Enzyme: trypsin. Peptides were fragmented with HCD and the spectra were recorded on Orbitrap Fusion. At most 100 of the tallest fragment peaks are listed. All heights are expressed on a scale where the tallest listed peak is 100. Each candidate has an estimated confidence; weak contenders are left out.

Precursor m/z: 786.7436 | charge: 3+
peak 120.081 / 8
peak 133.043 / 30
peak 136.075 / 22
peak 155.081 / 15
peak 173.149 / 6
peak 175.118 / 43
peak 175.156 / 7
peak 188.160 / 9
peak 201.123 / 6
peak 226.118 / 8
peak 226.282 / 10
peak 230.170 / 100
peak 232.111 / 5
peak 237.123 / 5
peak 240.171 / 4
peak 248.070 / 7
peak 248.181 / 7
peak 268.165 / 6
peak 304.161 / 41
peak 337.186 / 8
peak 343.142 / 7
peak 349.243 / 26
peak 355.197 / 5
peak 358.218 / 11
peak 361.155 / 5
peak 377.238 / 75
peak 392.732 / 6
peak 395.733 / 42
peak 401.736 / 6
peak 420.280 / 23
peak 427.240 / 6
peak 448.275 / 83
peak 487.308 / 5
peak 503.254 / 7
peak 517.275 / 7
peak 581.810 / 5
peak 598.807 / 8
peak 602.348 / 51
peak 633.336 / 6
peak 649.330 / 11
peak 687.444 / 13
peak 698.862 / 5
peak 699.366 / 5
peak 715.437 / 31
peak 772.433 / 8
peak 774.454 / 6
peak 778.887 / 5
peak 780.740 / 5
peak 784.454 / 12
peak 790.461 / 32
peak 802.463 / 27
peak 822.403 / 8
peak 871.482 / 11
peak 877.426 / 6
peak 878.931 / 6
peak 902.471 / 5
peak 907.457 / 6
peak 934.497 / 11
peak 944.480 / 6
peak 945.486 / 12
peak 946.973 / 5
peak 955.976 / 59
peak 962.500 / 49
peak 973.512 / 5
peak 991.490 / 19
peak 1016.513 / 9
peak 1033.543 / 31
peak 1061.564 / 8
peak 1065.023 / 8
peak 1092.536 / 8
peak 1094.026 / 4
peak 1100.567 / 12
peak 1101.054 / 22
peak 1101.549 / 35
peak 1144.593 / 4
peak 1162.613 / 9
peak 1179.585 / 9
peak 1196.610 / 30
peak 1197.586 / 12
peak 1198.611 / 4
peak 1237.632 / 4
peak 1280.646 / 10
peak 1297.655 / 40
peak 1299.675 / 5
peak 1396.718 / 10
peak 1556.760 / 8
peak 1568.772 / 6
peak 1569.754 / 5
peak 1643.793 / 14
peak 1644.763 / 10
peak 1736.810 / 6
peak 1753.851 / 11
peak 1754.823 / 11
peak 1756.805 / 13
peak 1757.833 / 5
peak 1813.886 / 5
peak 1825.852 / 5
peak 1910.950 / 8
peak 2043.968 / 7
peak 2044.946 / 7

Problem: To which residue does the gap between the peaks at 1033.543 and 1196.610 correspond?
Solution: For a gap of 163.067, the match is tyrosine (Y), with residue mass 163.063.

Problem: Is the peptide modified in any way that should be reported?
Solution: Yes, report a TMT 6/10/11-plex tag on the N-terminus, carbamidomethylation on C7 and a TMT 6/10/11-plex tag on K14.

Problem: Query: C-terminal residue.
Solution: It is arginine (R).

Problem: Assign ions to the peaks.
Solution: 175.118 (y1 +R); 304.161 (y2 +E); 790.461 (y4 +K[+229.1629]E); 395.733 (y4^2+); 1033.543 (y7 +AGD); 517.275 (y7^2+); 1196.610 (y8 +Y); 598.807 (y8^2+); 1297.655 (y9 +T); 649.330 (y9^2+); 698.862 (y10^2+ +V); 1556.760 (y11 +C[+57.0215]); 778.887 (y11^2+); 1643.793 (y12 +S); 822.403 (y12^2+); 878.931 (y13^2+ +L); 1813.886 (y14 +G); 907.457 (y14^2+); 1910.950 (y15 +P); 955.976 (y15^2+); 991.490 (y16^2+ +A); 377.238 (b1 +[+229.1629]-F); 448.275 (b2 +A); 602.348 (b4 +PG); 715.437 (b5 +L); 802.463 (b6 +S); 962.500 (b7 +C[+57.0215]); 1061.564 (b8 +V); 1162.613 (b9 +T); 1396.718 (b11 +YA); 1568.772 (b13 +GD); 1092.536 (b16^2+ +K[+229.1629]EE); 945.486 (y6-NH3); 1016.513 (y7-NH3); 1179.585 (y8-NH3); 1280.646 (y9-NH3); 946.973 (y15-H2O^2+); 784.454 (b6-H2O); 944.480 (b7-H2O); 1144.593 (b9-H2O); 349.243 (a1); 420.280 (a2); 934.497 (a7); 780.740 (precursor-H2O^3+); 155.081 (int PG); 201.123 (int LS); 226.118 (int APG); 248.070 (int SC[+57.0215]); 268.165 (int PGL); 343.142 (int LSC[+57.0215]-H2O); 355.197 (int PGLS); 361.155 (int LSC[+57.0215]); 487.308 (int K[+229.1629]E); 120.081 (imm. F); 133.043 (imm. C(cam)); 136.075 (imm. Y); 230.170 (whole tag); 699.366 (y10^2+ iso1)

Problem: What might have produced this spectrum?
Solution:
1. [+229.1629]-FAPGLSC[+57.0215]VTYAGDK[+229.1629]EER (prob. 99%)

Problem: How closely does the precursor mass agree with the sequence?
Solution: With a calculated m/z of 786.7437, the error comes to -0.1 ppm.